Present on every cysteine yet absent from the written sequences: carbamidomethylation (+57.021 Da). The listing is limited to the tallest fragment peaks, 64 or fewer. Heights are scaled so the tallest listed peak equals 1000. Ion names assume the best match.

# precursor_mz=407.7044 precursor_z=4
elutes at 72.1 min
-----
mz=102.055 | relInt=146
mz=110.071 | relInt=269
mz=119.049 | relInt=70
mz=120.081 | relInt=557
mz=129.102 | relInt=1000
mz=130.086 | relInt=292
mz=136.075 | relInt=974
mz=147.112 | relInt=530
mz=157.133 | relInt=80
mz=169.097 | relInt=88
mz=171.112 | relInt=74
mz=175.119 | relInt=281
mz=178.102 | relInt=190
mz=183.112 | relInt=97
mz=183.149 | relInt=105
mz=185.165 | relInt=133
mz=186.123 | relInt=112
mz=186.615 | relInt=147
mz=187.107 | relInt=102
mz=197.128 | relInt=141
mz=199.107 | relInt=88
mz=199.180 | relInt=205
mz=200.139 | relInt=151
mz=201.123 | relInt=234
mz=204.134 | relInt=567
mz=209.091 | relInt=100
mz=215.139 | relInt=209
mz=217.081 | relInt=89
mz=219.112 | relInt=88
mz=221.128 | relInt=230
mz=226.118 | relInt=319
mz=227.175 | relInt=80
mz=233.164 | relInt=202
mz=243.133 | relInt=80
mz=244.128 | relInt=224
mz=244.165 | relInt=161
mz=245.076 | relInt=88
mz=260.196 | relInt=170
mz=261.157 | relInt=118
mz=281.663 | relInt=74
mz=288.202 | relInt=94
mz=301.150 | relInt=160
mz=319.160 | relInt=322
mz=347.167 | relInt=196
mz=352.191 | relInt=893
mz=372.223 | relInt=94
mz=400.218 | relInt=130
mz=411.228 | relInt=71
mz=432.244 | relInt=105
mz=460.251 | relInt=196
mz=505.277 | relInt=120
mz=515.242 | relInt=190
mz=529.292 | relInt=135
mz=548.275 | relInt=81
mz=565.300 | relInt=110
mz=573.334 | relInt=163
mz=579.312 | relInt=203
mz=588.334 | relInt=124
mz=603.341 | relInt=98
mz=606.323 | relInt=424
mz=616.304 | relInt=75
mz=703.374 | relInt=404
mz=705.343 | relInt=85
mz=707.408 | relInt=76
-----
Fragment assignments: 147.112 y1+ +K, 204.134 y2+ +G, 319.160 y3+ +D, 432.244 y4+ +I, 579.312 y5+ +F, 707.408 y6+ +K, 411.228 y7++ +N, 244.128 b2+ +KD, 301.150 b3+ +G, 400.218 b4+ +V, 515.242 b5+ +D, 129.102 y1-H2O+, 130.086 y1-NH3+, 186.123 y2-H2O+, 187.107 y2-NH3+, 548.275 y9-H2O++, 226.118 b2-H2O+, 372.223 a4+, 102.055 imm. E, 120.081 imm. F, 136.075 imm. Y
Leading candidate: KDGVDEYNKFIDGK
Conf.: 99%
Modified residues: none
Molecular formula: C72H110N18O25
Theoretical neutral mass: 1626.7890 Da
Precursor error: -0.3 ppm
Share of listed intensity explained: 47%
Bond coverage: 11 of 13
Measured neutral mass: 1626.788 Da

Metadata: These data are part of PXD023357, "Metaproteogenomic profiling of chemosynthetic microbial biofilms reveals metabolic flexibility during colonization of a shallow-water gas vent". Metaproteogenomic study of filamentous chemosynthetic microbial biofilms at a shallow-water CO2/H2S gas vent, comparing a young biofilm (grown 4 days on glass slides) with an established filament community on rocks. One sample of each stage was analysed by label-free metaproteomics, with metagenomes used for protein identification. Recorded for this sample: organism: microbial mat metagenome (Epsilon- and Gammaproteobacteria); material: filamentous microbial biofilm; setting: shallow-water marine gas vent, about 3 m depth; extract: total protein, Laemmli buffer and urea, in-gel trypsin digest; method: label-free nanoLC-MS/MS, C18, Q Exactive HF, data-dependent acquisition. The enzyme used for digestion was trypsin.